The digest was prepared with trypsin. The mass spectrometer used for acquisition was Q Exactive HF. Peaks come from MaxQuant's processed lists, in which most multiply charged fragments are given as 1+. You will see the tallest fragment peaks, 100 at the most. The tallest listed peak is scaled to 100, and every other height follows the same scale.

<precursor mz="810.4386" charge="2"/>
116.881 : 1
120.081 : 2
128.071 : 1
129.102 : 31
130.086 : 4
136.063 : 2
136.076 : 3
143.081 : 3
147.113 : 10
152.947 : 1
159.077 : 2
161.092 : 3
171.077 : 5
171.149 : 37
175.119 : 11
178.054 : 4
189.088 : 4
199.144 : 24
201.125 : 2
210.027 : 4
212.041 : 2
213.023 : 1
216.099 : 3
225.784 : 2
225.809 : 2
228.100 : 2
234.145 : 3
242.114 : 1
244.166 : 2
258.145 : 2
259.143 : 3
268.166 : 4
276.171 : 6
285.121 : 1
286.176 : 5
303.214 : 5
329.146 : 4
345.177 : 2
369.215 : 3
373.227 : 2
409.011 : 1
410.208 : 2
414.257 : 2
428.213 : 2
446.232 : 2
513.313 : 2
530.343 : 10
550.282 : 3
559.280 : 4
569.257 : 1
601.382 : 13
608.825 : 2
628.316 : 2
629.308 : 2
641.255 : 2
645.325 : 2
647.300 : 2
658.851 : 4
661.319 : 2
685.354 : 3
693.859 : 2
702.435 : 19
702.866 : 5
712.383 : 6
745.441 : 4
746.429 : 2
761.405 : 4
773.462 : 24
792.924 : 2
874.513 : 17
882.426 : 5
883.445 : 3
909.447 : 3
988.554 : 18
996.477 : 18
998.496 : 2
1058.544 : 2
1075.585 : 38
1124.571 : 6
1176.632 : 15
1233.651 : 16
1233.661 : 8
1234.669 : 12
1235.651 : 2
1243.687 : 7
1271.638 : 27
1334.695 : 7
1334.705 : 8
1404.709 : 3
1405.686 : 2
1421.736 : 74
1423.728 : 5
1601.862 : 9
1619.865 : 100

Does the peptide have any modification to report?
Negative.

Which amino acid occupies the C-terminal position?
It is lysine (K).

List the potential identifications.
VVSTGTSNTATAGAVRK
Estimated probability: 99%

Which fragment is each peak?
y1: 147.11
y2: 303.21
y5: 530.34
y6: 601.38
y8: 773.46
y9: 874.51
y10: 988.55
y11: 1075.59
y12: 1176.63
y13: 1233.65
y14: 1334.71
y15: 1421.74
b2: 199.14
b3: 286.18
y1-H2O: 129.10
y1-NH3: 130.09
y5-NH3: 513.31
y14-H2O++: 658.85
y15-NH3: 1404.71
b3-H2O: 268.17
b4-H2O: 369.22
a2: 171.15
prec: 1619.87
int TG: 159.08
int ST-CO: 161.09
int ST-H2O: 171.08
int ST: 189.09
int NT: 216.10
int VSTG: 345.18